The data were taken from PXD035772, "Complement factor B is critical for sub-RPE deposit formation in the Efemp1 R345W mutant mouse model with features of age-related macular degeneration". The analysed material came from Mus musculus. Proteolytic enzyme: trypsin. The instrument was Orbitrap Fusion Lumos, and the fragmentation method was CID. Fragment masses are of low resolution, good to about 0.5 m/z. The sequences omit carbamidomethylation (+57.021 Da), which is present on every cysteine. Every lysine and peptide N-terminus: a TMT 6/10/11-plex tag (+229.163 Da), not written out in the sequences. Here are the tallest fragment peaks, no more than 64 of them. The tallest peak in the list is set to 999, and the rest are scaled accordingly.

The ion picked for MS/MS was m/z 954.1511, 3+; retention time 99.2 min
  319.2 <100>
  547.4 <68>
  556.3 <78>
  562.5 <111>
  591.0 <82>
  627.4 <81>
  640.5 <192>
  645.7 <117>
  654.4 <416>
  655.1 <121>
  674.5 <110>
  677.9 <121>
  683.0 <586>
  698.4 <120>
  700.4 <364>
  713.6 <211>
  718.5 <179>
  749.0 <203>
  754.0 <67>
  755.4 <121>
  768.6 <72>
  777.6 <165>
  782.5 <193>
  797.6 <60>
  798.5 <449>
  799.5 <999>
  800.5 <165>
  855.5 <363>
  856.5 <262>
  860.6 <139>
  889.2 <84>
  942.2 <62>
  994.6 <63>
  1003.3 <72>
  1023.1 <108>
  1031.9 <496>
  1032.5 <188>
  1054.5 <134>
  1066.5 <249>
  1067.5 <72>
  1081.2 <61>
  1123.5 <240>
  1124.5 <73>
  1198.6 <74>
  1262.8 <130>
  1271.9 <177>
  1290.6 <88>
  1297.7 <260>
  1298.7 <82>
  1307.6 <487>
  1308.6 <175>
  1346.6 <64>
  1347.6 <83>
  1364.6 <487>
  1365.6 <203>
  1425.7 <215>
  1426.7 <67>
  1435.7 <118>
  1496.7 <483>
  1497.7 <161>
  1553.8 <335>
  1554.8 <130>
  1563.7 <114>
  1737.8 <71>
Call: GENGIVGPTGSVGAAGPSGPNGP(+15.99)P(+15.99)GPVGSR, probability 35%; alternatively GENGIVGPTGSVGAAGPSGPNGPP(+15.99)GP(+15.99)VGSR, probability 35%; alternatively something else, probability 30%
Too few site-determining ions to place the modification firmly.
Measured neutral mass: 2859.431 Da
Fragment matches, assuming the first: 319.2 y3; 556.3 b10++; 562.5 y12++; 654.4 y14++; 677.9 b13++; 683.0 y15++; 700.4 b5; 713.6 b14++; 718.5 y16++; 749.0 b15++; 754.0 y17++; 768.6 b16-H2O++; 777.6 b16++; 782.5 y18++; 798.5 y8; 799.5 b6; 800.5 b6 M+1; 855.5 y9; 860.6 b18-H2O++; 889.2 b19-H2O++; 1023.1 b22-H2O++ or y24-NH3++; 1031.9 b22++ or y24++; 1054.5 b9; 1066.5 y11; 1067.5 y11 M+1; 1081.2 y25++; 1123.5 y12; 1124.5 y12 M+1; 1198.6 b11; 1262.8 b27-H2O++; 1271.9 b27++; 1290.6 y14-NH3; 1297.7 b12; 1298.7 b12 M+1; 1307.6 y14; 1308.6 y14 M+1; 1346.6 y15-H2O; 1347.6 y15-NH3; 1364.6 y15; 1365.6 y15 M+1; 1425.7 b14; 1426.7 b14 M+1; 1435.7 y16; 1496.7 b15; 1497.7 b15 M+1; 1553.8 b16; 1554.8 b16 M+1; 1563.7 y18; 1737.8 b18